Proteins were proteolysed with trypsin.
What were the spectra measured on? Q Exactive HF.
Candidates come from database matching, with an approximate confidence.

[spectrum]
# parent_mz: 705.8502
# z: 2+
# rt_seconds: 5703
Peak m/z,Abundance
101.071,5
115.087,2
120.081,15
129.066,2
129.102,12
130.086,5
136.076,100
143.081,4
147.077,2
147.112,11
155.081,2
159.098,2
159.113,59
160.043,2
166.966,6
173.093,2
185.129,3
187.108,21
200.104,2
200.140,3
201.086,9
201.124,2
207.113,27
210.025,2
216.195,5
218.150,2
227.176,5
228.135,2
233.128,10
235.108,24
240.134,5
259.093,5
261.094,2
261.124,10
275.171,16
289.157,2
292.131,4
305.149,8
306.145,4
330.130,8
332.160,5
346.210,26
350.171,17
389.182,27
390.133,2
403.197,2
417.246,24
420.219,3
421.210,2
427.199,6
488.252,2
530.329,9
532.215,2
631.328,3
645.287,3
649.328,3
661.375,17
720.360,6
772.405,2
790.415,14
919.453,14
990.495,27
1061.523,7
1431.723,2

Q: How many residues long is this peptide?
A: Its length is 14 residues.

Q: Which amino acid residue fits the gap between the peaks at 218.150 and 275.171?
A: The residue mass of glycine (G) is 57.021, which matches the gap of 57.021.

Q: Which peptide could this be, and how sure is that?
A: SVYAAEEMLAAGAK 99%

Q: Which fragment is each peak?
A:
101.071,int. AG-CO
115.087,int. AA-CO
129.066,int. AG
129.102,y(1)-H2O
130.086,y(1)-NH3
136.076,imm Y
143.081,int. AA
147.112,y(1)
159.113,a(2)
173.093,int. AE-CO
185.129,int. LA
187.108,b(2)
200.104,int. AAG
200.140,y(2)-H2O
201.086,int. AE
201.124,y(2)-NH3
207.113,int. YA-CO
218.150,y(2)
235.108,int. YA
259.093,int. EE
275.171,y(3)
306.145,int. YAA
330.130,int. AEE
332.160,b(3)-H2O
346.210,y(4)
350.171,b(3)
390.133,int. EEM
403.197,b(4)-H2O
417.246,y(5)
421.210,b(4)
530.329,y(6)
661.375,y(7)
772.405,y(8)-H2O
790.415,y(8)
919.453,y(9)
990.495,y(10)
1061.523,y(11)

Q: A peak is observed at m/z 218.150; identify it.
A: m/z 218.150 is identified as y(2), representing the last 2 residues (AK), charge 1+.

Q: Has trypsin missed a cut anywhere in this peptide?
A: Zero missed sites.